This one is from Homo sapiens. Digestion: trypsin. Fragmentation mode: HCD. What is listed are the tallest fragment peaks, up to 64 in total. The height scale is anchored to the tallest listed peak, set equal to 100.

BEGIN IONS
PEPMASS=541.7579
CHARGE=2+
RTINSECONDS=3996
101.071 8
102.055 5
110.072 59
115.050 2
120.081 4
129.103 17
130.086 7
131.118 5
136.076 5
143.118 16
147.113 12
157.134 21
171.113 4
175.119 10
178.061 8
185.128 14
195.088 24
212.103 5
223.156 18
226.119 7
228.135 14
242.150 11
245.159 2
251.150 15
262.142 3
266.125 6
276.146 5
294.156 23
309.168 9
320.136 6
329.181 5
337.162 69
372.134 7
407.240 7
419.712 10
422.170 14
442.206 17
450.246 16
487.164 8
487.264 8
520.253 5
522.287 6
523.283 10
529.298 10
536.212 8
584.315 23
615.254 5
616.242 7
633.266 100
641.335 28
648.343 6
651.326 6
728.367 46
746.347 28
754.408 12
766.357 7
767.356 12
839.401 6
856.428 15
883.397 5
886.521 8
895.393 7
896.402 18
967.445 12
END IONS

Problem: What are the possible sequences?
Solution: (carb)-GVHIPNC(cam)DK (99%)

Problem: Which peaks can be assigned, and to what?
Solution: 147.113 is y1+; 262.142 is y2+; 422.170 is y3+; 536.212 is y4+; 633.266 is y5+; 746.347 is y6+; 883.397 is y7+; 442.206 is y7++; 337.162 is b3+; 450.246 is b4+; 129.103 is y1-H2O+; 130.086 is y1-NH3+; 615.254 is y5-H2O+; 616.242 is y5-NH3+; 309.168 is a3+; 212.103 is internal-PN; 223.156 is internal-HI-CO; 251.150 is internal-HI; 372.134 is internal-PNC(cam); 487.164 is internal-PNC(cam)D; 110.072 is imm. H